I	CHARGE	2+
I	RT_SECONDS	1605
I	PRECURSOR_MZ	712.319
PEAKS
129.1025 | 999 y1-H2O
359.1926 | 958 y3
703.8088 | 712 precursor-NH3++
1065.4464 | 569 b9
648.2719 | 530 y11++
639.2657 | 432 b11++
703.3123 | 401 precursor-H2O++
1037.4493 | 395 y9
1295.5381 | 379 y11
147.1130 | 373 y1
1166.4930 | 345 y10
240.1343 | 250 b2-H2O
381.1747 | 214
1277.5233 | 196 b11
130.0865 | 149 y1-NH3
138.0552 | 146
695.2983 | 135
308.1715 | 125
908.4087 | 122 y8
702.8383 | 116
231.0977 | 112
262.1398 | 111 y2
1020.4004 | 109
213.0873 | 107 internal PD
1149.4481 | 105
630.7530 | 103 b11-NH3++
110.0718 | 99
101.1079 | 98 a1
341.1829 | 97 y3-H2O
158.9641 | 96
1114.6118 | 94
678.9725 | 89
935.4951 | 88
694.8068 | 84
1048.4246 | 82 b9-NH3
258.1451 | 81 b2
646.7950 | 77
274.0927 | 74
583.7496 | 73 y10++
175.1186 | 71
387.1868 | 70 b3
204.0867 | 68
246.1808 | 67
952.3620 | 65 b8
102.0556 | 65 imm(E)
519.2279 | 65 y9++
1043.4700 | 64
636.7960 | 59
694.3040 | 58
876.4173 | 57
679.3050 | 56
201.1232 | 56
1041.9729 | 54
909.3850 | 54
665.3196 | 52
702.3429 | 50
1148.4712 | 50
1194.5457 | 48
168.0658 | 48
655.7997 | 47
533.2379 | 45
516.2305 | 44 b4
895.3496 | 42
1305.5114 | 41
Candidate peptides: {"KEEENENGIPDK and a sodium ion in place of a proton (+21.982 Da), position not fixed by the fragments": "90%"}
Observed mass: 1422.623 Da

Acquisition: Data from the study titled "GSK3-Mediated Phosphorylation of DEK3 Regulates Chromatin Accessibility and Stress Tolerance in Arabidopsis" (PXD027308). The sample was taken from Arabidopsis thaliana. Recorded for this sample: material: seedling nuclei; time: 10 days old; genotype: DEK3-GFP wild type; treatment: GFP immunoprecipitation; extract: anti-GFP pull-down of cross-linked nuclear extract. Digested with trypsin. Precursors were fragmented using HCD; instrument: Q Exactive.